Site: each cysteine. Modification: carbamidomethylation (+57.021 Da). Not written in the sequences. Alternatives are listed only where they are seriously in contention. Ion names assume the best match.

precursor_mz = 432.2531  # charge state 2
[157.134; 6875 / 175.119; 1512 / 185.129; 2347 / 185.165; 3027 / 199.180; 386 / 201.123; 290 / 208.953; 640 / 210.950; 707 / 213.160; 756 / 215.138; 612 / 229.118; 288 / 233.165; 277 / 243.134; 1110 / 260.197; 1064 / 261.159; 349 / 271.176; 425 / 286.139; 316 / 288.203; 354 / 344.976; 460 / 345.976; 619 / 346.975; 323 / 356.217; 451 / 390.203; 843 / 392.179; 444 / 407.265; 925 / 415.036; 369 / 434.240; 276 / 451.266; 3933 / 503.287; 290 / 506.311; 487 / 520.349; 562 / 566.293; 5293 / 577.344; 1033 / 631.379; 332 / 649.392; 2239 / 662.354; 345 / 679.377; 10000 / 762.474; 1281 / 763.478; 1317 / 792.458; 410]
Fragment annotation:
175.12,y(1)
288.20,y(2)
451.27,y(3)
566.29,y(4)
679.38,y(5)
792.46,y(6)
185.13,b(2)
271.18,y(2)-NH3
434.24,y(3)-NH3
662.35,y(5)-NH3
157.13,a(2)
201.12,int LD-CO
229.12,int LD
392.18,int LDY
Rank 1: ALLDYLR (0.99)
PTMs: none
Elemental formula: C40H66N10O11
Monoisotopic mass: 862.4913 Da
Backbone bonds with an ion: 6 of 6
Protein's organism: Aquifex aeolicus
Termini: one end was not made by the enzyme
Order not fixed by the main ion series: none

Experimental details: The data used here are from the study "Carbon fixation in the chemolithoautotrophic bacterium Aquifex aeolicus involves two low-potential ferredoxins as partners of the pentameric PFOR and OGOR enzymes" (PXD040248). In terms of species, the sample is from Aquifex aeolicus. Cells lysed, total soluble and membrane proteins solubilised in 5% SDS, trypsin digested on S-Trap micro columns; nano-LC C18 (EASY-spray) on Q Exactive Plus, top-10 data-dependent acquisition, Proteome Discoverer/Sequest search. The sample: strain: VF5; material: cells; medium: SME mineral medium with thiosulfate under H2/CO2; time: late exponential phase; extract: total protein extract (5% SDS), S-Trap digestion. The digestion used trypsin. MS2 fragmentation method: HCD.